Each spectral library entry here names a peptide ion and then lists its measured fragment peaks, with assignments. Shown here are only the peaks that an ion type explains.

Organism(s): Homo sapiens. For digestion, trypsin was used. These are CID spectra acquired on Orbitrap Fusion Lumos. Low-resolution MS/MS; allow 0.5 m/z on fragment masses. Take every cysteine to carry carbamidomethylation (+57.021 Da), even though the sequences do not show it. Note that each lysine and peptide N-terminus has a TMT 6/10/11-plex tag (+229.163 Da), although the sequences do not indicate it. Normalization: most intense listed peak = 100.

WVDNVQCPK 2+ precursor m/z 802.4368
productMz=630.4 i=100 ann=b3
productMz=473.3 i=56 ann=y2
productMz=974.5 i=55 ann=y6
productMz=744.4 i=27 ann=b4
productMz=761.4 i=25 ann=y4
productMz=416.2 i=25 ann=b1
productMz=633.3 i=24 ann=y3
productMz=1131.6 i=19 ann=b7
productMz=971.5 i=17 ann=b6
productMz=515.2 i=17 ann=b2
productMz=376.2 i=17 ann=y1
productMz=1089.5 i=15 ann=y7
productMz=843.4 i=14 ann=b5
productMz=860.5 i=11 ann=y5
productMz=1188.6 i=10 ann=y8
productMz=388.2 i=8 ann=a1
productMz=743.4 i=8 ann=y4-H2O
productMz=487.2 i=6 ann=a2
ID confidence: 0.99

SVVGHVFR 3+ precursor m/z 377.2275
productMz=421.2 i=100 ann=y3
productMz=355.2 i=82 ann=b5++
productMz=572.4 i=76 ann=b4
productMz=279.7 i=62 ann=y4++
productMz=322.2 i=51 ann=y2
productMz=416.3 i=44 ann=b2
productMz=308.2 i=40 ann=y5++
productMz=615.4 i=30 ann=y5
productMz=515.2 i=25 ann=b3
productMz=371.4 i=25 ann=p-H2O+++
productMz=487.4 i=16 ann=a3
productMz=404.7 i=13 ann=b6++
productMz=558.3 i=11 ann=y4
productMz=110.0 i=10 ann=immonium H
productMz=357.6 i=9 ann=y6++
productMz=422.2 i=8 ann=y3 iso1
productMz=573.3 i=7 ann=b4 iso1
productMz=175.1 i=5 ann=y1
productMz=317.2 i=3 ann=b1
productMz=417.4 i=3 ann=b2 iso1
productMz=388.2 i=3 ann=a2
productMz=709.4 i=3 ann=b5
productMz=516.3 i=2 ann=b3 iso1
ID confidence: 0.99

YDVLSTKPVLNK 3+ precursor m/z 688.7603
productMz=633.6 i=100 ann=b7++
productMz=799.5 i=66 ann=y5
productMz=779.2 i=53 ann=y10++ or b10-H2O++
productMz=508.3 i=38 ann=b2
productMz=836.8 i=24 ann=y11++
productMz=673.0 i=24 ann=y8++ or b8-H2O++
productMz=731.6 i=20 ann=b9++
productMz=800.5 i=17 ann=y5 iso1
productMz=603.4 i=15 ann=y3
productMz=579.1 i=15 ann=y6++
productMz=845.2 i=14 ann=b11++
productMz=788.1 i=14 ann=b10++
productMz=607.3 i=12 ann=b3
productMz=490.4 i=12 ann=y2
productMz=720.5 i=11 ann=b4
productMz=629.6 i=10 ann=y7++
productMz=729.4 i=8 ann=y9++
productMz=376.3 i=7 ann=y1
productMz=509.3 i=6 ann=b2 iso1
productMz=393.3 i=6 ann=b1
productMz=807.5 i=5 ann=b5
productMz=721.4 i=3 ann=b4 iso1
productMz=604.3 i=3 ann=y3 iso1
productMz=908.4 i=3 ann=b6
productMz=608.2 i=3 ann=b3 iso1
productMz=808.5 i=2 ann=b5 iso1
ID confidence: 0.99

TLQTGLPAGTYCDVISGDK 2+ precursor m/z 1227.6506
productMz=1611.8 i=100 ann=y13
productMz=843.5 i=98 ann=b6
productMz=730.4 i=56 ann=b5
productMz=844.5 i=50 ann=b6 iso1
productMz=847.6 i=36 ann=y6
productMz=815.5 i=34 ann=a6
productMz=940.6 i=30 ann=b7
productMz=572.3 i=27 ann=b3
productMz=635.4 i=24 ann=y4
productMz=376.2 i=24 ann=y1
productMz=1443.7 i=19 ann=y11
productMz=1011.6 i=18 ann=b8
productMz=1607.8 i=18 ann=b13
productMz=1594.8 i=17 ann=y13-NH3
productMz=748.4 i=17 ann=y5
productMz=673.4 i=17 ann=b4
productMz=1707.8 i=16 ann=y14-NH3
productMz=848.5 i=16 ann=y6 iso1
productMz=1012.7 i=11 ann=b8 iso1
productMz=1497.8 i=10 ann=y12-NH3
productMz=1781.8 i=10 ann=y15
productMz=1285.7 i=10 ann=y9
productMz=444.3 i=9 ann=b2
productMz=674.3 i=8 ann=b4 iso1
productMz=1593.8 i=7 ann=y13-H2O
productMz=1386.7 i=7 ann=y10
productMz=962.5 i=7 ann=y7
ID confidence: 0.99

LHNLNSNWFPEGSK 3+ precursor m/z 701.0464
productMz=678.7 i=100 ann=b9++
productMz=605.2 i=69 ann=b8++
productMz=746.4 i=68 ann=y5
productMz=747.4 i=29 ann=y5 iso1
productMz=373.8 i=23 ann=y5++
productMz=670.1 i=21 ann=b9-NH3++
productMz=520.3 i=10 ann=y3
productMz=447.5 i=9 ann=y6++
productMz=893.4 i=7 ann=y6
productMz=511.8 i=5 ann=b7++
productMz=649.3 i=5 ann=y4
productMz=1355.7 i=4 ann=b9
productMz=521.3 i=3 ann=y3 iso1
productMz=376.2 i=3 ann=y1
productMz=463.3 i=3 ann=y2
productMz=650.3 i=2 ann=y4 iso1
ID confidence: 0.99